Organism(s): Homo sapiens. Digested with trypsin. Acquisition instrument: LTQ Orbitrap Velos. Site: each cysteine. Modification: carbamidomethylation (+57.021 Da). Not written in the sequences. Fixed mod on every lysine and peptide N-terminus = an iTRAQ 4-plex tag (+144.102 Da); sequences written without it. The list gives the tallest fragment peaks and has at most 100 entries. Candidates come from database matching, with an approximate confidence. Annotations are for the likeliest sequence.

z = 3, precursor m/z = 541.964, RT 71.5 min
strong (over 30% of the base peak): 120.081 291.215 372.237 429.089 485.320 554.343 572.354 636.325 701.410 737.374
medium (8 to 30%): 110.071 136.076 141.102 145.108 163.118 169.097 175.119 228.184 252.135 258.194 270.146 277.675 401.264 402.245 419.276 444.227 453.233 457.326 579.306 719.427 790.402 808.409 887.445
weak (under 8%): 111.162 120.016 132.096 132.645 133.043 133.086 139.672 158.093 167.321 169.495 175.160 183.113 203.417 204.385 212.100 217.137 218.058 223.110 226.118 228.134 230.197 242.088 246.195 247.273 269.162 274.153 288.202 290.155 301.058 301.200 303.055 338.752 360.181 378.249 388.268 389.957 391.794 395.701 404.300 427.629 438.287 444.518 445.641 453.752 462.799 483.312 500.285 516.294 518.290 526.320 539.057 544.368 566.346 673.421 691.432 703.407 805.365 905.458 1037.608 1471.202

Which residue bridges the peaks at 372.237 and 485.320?
Here the gap is 113.083, a match for leucine or isoleucine (L/I) with its residue mass of 113.084.

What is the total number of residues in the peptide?
A total of 12 residues.

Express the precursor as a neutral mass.
Multiplying (m/z − 1.00728) by 3 gives a neutral mass of 1622.870 Da.

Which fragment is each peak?
291.215 [y1]; 419.276 [y2]; 579.306 [y3]; 290.155 [y3^2+]; 636.325 [y4]; 737.374 [y5]; 808.409 [y6]; 905.458 [y7]; 453.233 [y7^2+]; 258.194 [b1]; 372.237 [b2]; 485.320 [b3]; 572.354 [b4]; 719.427 [b5]; 401.264 [y2-H2O]; 402.245 [y2-NH3]; 360.181 [y5-H2O^2+]; 790.402 [y6-H2O]; 395.701 [y6-H2O^2+]; 887.445 [y7-H2O]; 444.227 [y7-H2O^2+]; 554.343 [b4-H2O]; 701.410 [b5-H2O]; 230.197 [a1]; 457.326 [a3]; 691.432 [a5]; 141.102 [internal PA-CO]; 169.097 [internal PA]; 218.058 [internal GC]; 228.134 [internal NI]; 252.135 [internal PAT-H2O]; 270.146 [internal PAT]; 120.081 [imm. F]; 133.043 [imm. C(cam)]; 145.108 [intact tag]

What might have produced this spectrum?
LNISFPATGCQK
Confidence: 99%

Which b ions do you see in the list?
b1, b2, b3, b4 and b5.

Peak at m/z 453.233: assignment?
For m/z 453.233, the assignment is y7^2+: the last 7 residues (PATGCQK), charge 2+.

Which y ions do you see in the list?
y1, y2, y3, y4, y5, y6 and y7.

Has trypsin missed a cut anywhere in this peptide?
Missed sites: 0.